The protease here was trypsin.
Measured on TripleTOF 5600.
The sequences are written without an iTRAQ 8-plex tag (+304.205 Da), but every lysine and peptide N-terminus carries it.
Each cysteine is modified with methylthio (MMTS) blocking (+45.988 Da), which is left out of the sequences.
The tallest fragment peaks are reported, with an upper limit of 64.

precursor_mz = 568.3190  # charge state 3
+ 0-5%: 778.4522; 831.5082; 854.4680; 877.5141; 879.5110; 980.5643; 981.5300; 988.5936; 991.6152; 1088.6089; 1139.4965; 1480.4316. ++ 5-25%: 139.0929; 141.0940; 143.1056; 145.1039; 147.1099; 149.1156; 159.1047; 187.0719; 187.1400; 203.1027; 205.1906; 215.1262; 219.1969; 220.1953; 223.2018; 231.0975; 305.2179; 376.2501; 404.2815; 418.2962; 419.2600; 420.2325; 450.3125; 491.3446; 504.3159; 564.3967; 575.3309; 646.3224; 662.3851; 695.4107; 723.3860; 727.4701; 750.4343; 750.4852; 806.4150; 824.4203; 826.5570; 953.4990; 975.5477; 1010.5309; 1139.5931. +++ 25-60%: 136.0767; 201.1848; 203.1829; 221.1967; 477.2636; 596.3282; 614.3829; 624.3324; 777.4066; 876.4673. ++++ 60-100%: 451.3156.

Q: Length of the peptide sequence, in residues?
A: 10 residues long.

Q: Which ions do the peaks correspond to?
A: b1 = 420.2325; y1 = 451.3156; b2 = 477.2636; y2 = 564.3967; a3 = 596.3282; b3 = 624.3324; b4 = 723.3860; y5 = 879.5110; b6 = 953.4990; y6 = 980.5643

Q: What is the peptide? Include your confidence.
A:
1. DGFVTEGELK (near certain)

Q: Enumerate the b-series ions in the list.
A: b1, b2, b3, b4 and b6.

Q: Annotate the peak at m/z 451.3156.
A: The peak at m/z 451.3156 is y1: the last residue (K), charge 1+.

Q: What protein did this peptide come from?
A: Isoform 2 of Calumenin (CALU, O43852-2), residues 85 to 94; it is shared, with other genes numbering 1.